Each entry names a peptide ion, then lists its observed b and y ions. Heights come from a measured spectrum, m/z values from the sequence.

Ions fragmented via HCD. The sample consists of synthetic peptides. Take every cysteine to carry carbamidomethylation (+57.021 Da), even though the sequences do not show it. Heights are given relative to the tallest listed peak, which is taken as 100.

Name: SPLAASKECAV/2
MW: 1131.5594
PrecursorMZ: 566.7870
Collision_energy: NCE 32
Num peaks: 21
118.086 10 y1
185.092 71 b2
189.123 10 y2
298.176 54 b3
349.154 11 y3
369.213 36 b4
440.250 15 b5
472.729 5 b9^2
478.197 4 y4
508.247 3 b10^2
523.271 22 y10^2
527.282 2 b6
606.292 17 y5
655.377 2 b7
693.324 46 y6
764.361 78 y7
784.420 5 b8
835.398 100 y8
944.451 8 b9
948.482 47 y9
1015.488 5 b10

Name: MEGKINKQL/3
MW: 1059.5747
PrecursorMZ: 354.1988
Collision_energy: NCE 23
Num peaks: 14
132.102 8 y1
260.160 6 y2
261.090 10 b2
308.195 1 y5^2
318.112 1 b3
372.242 5 y6^2
388.255 5 y3
400.753 64 y7^2
446.207 1 b4
465.274 100 y8^2
502.298 12 y4
615.382 11 y5
743.477 1 y6
801.429 1 b7

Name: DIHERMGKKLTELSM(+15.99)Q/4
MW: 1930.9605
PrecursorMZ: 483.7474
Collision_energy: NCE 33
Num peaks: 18
147.076 100 y1
229.118 15 b2
326.164 5 b5^2
366.177 13 b3
403.557 5 b10^3
437.240 5 b11^3
480.254 15 b12^3
495.220 8 b4
517.949 20 b13^3
546.959 49 b14^3
547.300 53 y9^2
548.290 10 b9^2
568.624 18 y14^3
606.318 18 y15^3
655.356 8 b11^2
719.877 12 b12^2
776.419 11 b13^2
819.935 11 b14^2